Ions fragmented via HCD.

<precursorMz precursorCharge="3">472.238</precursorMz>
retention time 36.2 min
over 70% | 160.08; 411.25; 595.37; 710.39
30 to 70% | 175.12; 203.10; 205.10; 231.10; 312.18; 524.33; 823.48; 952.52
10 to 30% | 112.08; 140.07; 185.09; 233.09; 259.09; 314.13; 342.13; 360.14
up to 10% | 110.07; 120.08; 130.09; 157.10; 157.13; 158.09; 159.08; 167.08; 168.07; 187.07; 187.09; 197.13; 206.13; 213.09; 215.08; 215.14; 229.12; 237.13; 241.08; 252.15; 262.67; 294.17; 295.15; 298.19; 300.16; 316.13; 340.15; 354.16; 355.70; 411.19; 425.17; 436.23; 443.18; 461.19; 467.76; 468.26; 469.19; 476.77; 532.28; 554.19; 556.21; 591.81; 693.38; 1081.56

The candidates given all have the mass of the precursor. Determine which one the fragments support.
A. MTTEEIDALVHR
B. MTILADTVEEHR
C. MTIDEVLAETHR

Choice A (MTTEEIDALVHR).

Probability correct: 99%
Explained peaks:
710.39 → y6
411.25 → y3
595.37 → y5
175.12 → y1
312.18 → y2
524.33 → y4
231.10 → int TE
203.10 → int TT
952.52 → y8
823.48 → y7
205.10 → a2
360.14 → int TEE
185.09 → int TT-H2O
259.09 → int EE
233.09 → b2
342.13 → int TEE-H2O
241.08 → int EE-H2O
110.07 → immonium H
298.19 → y5^2
1081.56 → y9
294.17 → y2-H2O
213.09 → int TE-H2O
262.67 → y4^2
316.13 → b3-H2O
295.15 → y2-NH3
461.19 → int TTEE
468.26 → y8-H2O^2 13C
229.12 → int ID
532.28 → y9-H2O^2
476.77 → y8^2
206.13 → y3^2
215.08 → b2-H2O
467.76 → y8-H2O^2
591.81 → y10^2
300.16 → int IDA
158.09 → y1-NH3
237.13 → int VH
187.07 → int DA
159.08 → int DA-CO
355.70 → y6^2